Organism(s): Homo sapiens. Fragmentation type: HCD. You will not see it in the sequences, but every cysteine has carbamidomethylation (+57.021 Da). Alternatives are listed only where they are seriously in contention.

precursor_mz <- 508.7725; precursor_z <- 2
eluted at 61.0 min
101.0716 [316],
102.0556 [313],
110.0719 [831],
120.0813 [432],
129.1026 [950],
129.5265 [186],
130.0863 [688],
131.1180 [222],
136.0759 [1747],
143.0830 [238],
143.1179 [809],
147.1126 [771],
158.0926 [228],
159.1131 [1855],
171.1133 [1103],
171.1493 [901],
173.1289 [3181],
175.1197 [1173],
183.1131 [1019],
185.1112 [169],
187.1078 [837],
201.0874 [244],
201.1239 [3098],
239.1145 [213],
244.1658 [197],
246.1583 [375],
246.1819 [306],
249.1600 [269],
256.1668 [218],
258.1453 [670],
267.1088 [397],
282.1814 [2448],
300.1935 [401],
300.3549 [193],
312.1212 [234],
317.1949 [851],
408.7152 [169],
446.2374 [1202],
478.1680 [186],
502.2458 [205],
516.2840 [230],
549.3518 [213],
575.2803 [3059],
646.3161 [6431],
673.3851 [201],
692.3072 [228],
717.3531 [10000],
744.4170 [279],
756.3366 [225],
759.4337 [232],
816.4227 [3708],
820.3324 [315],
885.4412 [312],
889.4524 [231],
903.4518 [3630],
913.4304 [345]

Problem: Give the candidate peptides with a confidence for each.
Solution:
* LSVAAQ(+0.98)EAAR - 0.99

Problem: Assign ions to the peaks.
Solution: 102.0556 = immonium E, 143.0830 = internal AA, 143.1179 = internal VA-CO, 158.0926 = y1-NH3, 159.1131 = internal SV-CO, 171.1133 = internal VA, 173.1289 = a2, 175.1197 = y1, 183.1131 = b2-H2O, 187.1078 = internal SV, 201.0874 = internal AQ(+0.98), 201.1239 = b2, 246.1583 = y2, 258.1453 = internal SVA, 282.1814 = b3-H2O, 300.1935 = b3, 317.1949 = y3, 408.7152 = y8++, 446.2374 = y4, 575.2803 = y5, 646.3161 = y6, 717.3531 = y7, 816.4227 = y8, 885.4412 = y9-H2O, 903.4518 = y9

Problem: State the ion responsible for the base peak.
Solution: Assignment for m/z 717.3531: y7, i.e. the last 7 residues (AAQEAAR), charge 1+.

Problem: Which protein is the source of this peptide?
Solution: Plectin (PLEC, Q15149), residues 2420 to 2429.

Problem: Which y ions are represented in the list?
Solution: y1, y2, y3, y4, y5, y6, y7, y8 and y9.

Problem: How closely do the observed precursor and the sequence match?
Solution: With a calculated m/z of 508.7722, the error comes to +0.6 ppm.